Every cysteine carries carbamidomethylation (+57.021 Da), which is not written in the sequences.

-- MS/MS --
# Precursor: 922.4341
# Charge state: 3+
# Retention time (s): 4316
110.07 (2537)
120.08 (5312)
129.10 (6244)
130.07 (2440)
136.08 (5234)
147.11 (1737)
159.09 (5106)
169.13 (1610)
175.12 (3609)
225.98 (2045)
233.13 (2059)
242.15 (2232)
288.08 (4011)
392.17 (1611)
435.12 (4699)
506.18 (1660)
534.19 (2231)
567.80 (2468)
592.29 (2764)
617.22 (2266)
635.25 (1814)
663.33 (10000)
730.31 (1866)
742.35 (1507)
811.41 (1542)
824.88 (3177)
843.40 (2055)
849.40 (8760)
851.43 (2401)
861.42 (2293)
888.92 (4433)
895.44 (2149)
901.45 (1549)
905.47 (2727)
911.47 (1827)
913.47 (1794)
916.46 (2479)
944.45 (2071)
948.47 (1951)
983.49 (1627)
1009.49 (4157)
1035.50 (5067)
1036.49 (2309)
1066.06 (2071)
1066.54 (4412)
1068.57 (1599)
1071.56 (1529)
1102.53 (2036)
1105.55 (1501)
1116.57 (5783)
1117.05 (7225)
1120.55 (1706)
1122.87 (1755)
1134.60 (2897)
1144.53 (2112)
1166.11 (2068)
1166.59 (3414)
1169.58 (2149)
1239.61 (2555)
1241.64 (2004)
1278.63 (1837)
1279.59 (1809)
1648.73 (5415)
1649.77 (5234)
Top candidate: DGDM(ox)VTILQKPEGSGWWWASLCGR - 99%
Mass error: +2.4 ppm | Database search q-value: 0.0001 | Observed mass: 2764.280 Da
Peak labels:
imm W 159.09
y1 175.12
int LQ 242.15
b3 288.08
y3 392.17
b4 435.12
b5 534.19
y5 592.29
b6-H2O 617.22
b6 635.25
y6 663.33
b7-H2O 730.31
y14^2 824.88
b8-H2O 843.40
y7 849.40
b8 861.42
y15^2 888.92
y16-NH3^2 944.45
y17^2 1009.49
y19^2 1116.57
y20^2 1166.11
y21^2 1239.61
y14 1648.73

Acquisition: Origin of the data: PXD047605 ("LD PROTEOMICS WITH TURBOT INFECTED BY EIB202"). Taxonomy: Scophthalmus maximus. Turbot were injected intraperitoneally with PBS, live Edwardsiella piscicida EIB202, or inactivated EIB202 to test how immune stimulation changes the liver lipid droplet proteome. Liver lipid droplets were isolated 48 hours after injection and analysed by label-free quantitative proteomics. The sample: material: liver lipid droplets; time: 48 hours post-injection; treatment: PBS injection (control). enzyme=trypsin. Setup: Q Exactive HF, HCD.